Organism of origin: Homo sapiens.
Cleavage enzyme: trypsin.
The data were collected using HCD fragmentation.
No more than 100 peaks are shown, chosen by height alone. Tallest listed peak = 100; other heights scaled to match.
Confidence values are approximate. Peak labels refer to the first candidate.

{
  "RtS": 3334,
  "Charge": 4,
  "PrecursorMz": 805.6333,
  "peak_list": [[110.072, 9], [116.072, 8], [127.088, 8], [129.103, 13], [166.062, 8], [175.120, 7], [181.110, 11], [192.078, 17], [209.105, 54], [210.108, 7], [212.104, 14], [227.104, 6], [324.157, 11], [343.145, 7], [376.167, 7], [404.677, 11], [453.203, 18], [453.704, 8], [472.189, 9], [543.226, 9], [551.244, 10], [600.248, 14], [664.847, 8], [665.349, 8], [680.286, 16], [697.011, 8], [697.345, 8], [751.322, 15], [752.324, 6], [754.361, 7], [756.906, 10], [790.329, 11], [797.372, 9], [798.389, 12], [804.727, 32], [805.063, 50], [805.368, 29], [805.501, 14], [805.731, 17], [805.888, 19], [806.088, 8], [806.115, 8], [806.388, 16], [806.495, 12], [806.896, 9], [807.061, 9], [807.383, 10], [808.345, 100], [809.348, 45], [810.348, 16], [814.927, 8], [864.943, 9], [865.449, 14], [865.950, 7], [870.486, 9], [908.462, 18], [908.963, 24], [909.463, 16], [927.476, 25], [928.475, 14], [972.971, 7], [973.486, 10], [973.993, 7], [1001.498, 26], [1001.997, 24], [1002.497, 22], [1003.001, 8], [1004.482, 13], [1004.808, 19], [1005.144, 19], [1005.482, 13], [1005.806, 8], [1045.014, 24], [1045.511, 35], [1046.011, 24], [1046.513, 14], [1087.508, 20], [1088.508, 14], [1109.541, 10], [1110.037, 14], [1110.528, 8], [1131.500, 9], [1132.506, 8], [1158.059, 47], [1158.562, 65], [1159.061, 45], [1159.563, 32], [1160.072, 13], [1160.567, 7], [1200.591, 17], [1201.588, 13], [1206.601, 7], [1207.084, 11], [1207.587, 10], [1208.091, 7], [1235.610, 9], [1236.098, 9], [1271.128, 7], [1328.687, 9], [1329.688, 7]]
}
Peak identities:
175.120 → y1
927.476 → y7
1087.508 → y8
1200.591 → y9
1328.687 → y10
664.847 → y10^2
756.906 → y12^2
864.943 → y14^2
908.462 → y15^2
1001.498 → y17^2
1045.014 → y18^2
697.011 → y18^3
1109.541 → y19^2
1158.059 → y20^2
1206.601 → y21^2
1004.482 → y27^3
209.105 → b2
551.244 → b5
680.286 → b6
751.322 → b7
376.167 → b7^2
808.345 → b8
404.677 → b8^2
453.203 → b9^2
1131.500 → b11
797.372 → b23^3
790.329 → b8-H2O
181.110 → a2
212.104 → int. PN
227.104 → int. PE
324.157 → int. PPE
343.145 → int. PNM
472.189 → int. PNME
543.226 → int. HEEF
600.248 → int. PNMEAG
110.072 → immonium H
210.108 → b2 isotope
453.704 → b9^2 isotope
665.349 → y10^2 isotope
697.345 → y18^3 isotope
752.324 → b7 isotope
809.348 → b8 isotope
810.348 → b8 2nd isotope
865.449 → y14^2 isotope
865.950 → y14^2 2nd isotope
908.963 → y15^2 isotope
909.463 → y15^2 2nd isotope
928.475 → y7 isotope
1001.997 → y17^2 isotope
1002.497 → y17^2 2nd isotope
1003.001 → y17^2 3rd isotope
1004.808 → y27^3 isotope
1005.144 → y27^3 2nd isotope
1005.482 → y27^3 3rd isotope
1045.511 → y18^2 isotope
1046.011 → y18^2 2nd isotope
1046.513 → y18^2 3rd isotope
1088.508 → y8 isotope
1110.037 → y19^2 isotope
1132.506 → b11 isotope
1158.562 → y20^2 isotope
1159.061 → y20^2 2nd isotope
1159.563 → y20^2 3rd isotope
1201.588 → y9 isotope
1329.688 → y10 isotope
Peptide call: AHPNMEAGPPESGESTDALKLC[Carbamidomethyl]PHEEFLR (very high, 99%)
Chemical formula: C137H211N39O47S2 | Monoisotopic mass: 3218.4761 Da | Protein: Caspase-4 (CASP4, P49662) | Protein's organism: Homo sapiens | Observed mass: 3218.504 Da